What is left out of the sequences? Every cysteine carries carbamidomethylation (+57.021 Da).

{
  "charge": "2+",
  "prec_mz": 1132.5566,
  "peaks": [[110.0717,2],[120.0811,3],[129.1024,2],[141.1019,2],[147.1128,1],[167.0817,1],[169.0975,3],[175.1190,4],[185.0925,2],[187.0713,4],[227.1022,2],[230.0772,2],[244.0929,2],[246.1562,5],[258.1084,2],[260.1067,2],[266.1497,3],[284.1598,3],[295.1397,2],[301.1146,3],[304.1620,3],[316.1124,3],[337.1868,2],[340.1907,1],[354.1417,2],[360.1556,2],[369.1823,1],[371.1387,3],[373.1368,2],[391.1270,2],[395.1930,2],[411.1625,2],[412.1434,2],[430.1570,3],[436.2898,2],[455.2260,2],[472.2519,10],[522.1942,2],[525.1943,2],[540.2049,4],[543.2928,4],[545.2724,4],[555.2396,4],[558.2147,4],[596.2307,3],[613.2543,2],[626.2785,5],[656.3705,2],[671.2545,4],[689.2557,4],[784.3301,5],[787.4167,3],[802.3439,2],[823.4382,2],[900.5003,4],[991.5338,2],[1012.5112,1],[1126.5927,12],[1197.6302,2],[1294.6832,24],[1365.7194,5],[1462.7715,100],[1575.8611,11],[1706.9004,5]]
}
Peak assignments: 175.1190 [y_1 +R] | 246.1562 [y_2 +A] | 472.2519 [y_4 +PE] | 543.2928 [y_5 +A] | 656.3705 [y_6 +L] | 787.4167 [y_7 +M] | 900.5003 [y_8 +I] | 1126.5927 [y_10 +PE] | 1197.6302 [y_11 +A] | 1294.6832 [y_12 +P] | 1365.7194 [y_13 +A] | 1462.7715 [y_14 +P] | 1575.8611 [y_15 +L] | 1706.9004 [y_16 +M] | 301.1146 [b_4] | 430.1570 [b_5 +E] | 558.2147 [b_7 +GA] | 689.2557 [b_8 +M] | 802.3439 [b_9 +L] | 455.2260 [y_4-NH3] | 1012.5112 [y_9-NH3] | 412.1434 [b_5-H2O] | 540.2049 [b_7-H2O] | 784.3301 [b_9-H2O] | 141.1019 [PA-CO internal] | 169.0975 [PA internal] | 187.0713 [GE internal] | 227.1022 [PE internal] | 244.0929 [GGE internal] | 258.1084 [EGA internal] | 260.1067 [GAM internal] | 266.1497 [PAP internal] | 316.1124 [GEE internal] | 337.1868 [PAPA internal] | 373.1368 [GGEE internal] | 395.1930 [PAPE internal]
Candidate: GGGEEGAMLPAPAPEIMLAPEAR
Est. probability: 99%
PTMs: none; Monoisotopic mass: 2263.0977 Da; Observed mass: 2263.099 Da

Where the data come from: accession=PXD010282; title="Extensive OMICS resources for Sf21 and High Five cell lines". Species listed for the study: Spodoptera frugiperda and Trichoplusia ni. Sample details: strain: Sf21; material: cells; extract: tryptic peptides, high pH reversed-phase prefractionated; method: MaxQuant Andromeda peak list, HCD FTMS. Digest: trypsin. Note that fragments of known charge are reported as if singly charged.